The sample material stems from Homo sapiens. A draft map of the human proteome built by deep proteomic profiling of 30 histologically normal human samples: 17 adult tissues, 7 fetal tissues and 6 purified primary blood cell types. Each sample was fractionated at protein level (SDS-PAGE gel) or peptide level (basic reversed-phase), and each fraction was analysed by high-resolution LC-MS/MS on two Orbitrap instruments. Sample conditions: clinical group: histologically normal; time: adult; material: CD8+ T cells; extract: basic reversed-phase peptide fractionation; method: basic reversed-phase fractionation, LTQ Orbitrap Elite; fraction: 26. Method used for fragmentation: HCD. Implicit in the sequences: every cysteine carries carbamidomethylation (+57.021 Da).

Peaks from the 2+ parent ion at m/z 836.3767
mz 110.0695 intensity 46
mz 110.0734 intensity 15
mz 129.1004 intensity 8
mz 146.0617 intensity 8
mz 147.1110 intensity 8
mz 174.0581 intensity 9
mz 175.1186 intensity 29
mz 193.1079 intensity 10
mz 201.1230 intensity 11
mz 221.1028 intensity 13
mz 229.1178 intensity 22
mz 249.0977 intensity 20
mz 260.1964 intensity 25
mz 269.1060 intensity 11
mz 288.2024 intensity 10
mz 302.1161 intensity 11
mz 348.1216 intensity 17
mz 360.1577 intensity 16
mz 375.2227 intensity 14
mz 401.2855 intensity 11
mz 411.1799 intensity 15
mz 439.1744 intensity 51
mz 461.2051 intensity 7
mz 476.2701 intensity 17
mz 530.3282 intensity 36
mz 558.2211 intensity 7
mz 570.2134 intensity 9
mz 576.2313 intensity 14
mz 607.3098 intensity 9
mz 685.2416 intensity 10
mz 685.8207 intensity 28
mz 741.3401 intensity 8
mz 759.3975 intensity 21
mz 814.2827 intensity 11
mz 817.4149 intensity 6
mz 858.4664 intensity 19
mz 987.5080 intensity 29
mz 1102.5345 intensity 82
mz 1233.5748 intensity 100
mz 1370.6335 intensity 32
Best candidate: (ac)-MQHMDEVNDELIR 99%
Modified residues: acetylation on the N-terminus
Calculated mass: 1670.7392 Da
Precursor error: -0.2 ppm
Matched intensity: 75%
Organism: Homo sapiens
Neutral mass: 1670.739 Da
Annotation:
mz 110.0695 intensity 46 <imm(H)>
mz 110.0734 intensity 15 <?>
mz 129.1004 intensity 8 <?>
mz 146.0617 intensity 8 <a1>
mz 147.1110 intensity 8 <?>
mz 174.0581 intensity 9 <b1>
mz 175.1186 intensity 29 <y1>
mz 193.1079 intensity 10 <?>
mz 201.1230 intensity 11 <internal EV-CO>
mz 221.1028 intensity 13 <?>
mz 229.1178 intensity 22 <internal EV>
mz 249.0977 intensity 20 <?>
mz 260.1964 intensity 25 <?>
mz 269.1060 intensity 11 <internal HM>
mz 288.2024 intensity 10 <y2>
mz 302.1161 intensity 11 <b2>
mz 348.1216 intensity 17 <?>
mz 360.1577 intensity 16 <?>
mz 375.2227 intensity 14 <?>
mz 401.2855 intensity 11 <y3>
mz 411.1799 intensity 15 <a3>
mz 439.1744 intensity 51 <b3>
mz 461.2051 intensity 7 <?>
mz 476.2701 intensity 17 <?>
mz 530.3282 intensity 36 <y4>
mz 558.2211 intensity 7 <?>
mz 570.2134 intensity 9 <b4>
mz 576.2313 intensity 14 <?>
mz 607.3098 intensity 9 <?>
mz 685.2416 intensity 10 <b5>
mz 685.8207 intensity 28 <y11^2+>
mz 741.3401 intensity 8 <y12-NH3^2+>
mz 759.3975 intensity 21 <y6>
mz 814.2827 intensity 11 <b6>
mz 817.4149 intensity 6 <?>
mz 858.4664 intensity 19 <y7>
mz 987.5080 intensity 29 <y8>
mz 1102.5345 intensity 82 <y9>
mz 1233.5748 intensity 100 <y10>
mz 1370.6335 intensity 32 <y11>